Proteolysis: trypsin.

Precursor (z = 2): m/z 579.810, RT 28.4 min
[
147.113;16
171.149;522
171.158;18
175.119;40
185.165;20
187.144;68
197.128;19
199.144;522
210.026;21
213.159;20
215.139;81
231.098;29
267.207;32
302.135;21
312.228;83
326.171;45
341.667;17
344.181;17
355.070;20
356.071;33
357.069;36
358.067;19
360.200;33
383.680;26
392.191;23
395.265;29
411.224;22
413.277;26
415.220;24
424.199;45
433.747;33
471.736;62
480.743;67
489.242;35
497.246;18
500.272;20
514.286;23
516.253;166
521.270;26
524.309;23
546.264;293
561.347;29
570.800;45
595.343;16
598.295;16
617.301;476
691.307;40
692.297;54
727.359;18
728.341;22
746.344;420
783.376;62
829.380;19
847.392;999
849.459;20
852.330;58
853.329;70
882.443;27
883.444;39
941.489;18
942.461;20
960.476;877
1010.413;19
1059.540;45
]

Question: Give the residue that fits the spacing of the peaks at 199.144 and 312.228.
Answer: That is a gap of 113.084, so it matches leucine or isoleucine (L/I) (residue mass 113.084).

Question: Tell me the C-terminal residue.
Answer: Arginine (R)

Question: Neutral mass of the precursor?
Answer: The m/z less the proton mass (1.00728), all multiplied by 2, is 1157.605 Da.

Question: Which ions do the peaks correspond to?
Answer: y1 at 175.119, y3 at 360.200, y4 at 489.242, y5 at 546.264, y6 at 617.301, y7 at 746.344, y8 at 847.392, y8(2+) at 424.199, y9 at 960.476, y9(2+) at 480.743, y10 at 1059.540, b2 at 199.144, b3 at 312.228, b4 at 413.277, y8-18 at 829.380, y9-18 at 942.461, y9-18(2+) at 471.736, y10-18(2+) at 521.270, b4-18 at 395.265, b5-18 at 524.309, b6-18 at 595.343, a2 at 171.149, prec-18(2+) at 570.800, internal-VI-28 at 185.165, internal-IT-28 at 187.144, internal-IT-18 at 197.128, internal-VI at 213.159, internal-IT at 215.139, internal-TE at 231.098, internal-TEA at 302.135, internal-ITE-18 at 326.171, internal-ITE at 344.181, internal-ITEA at 415.220

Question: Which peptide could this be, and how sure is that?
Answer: VVITEAGENAR
Estimated probability: 0.99

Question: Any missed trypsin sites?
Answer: Missed cleavages: none.

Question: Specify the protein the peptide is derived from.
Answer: MarR family transcriptional regulator (CVH13_01337, A0A142VCH5), residues 95 to 105 (not unique: other genes encoding it, 1).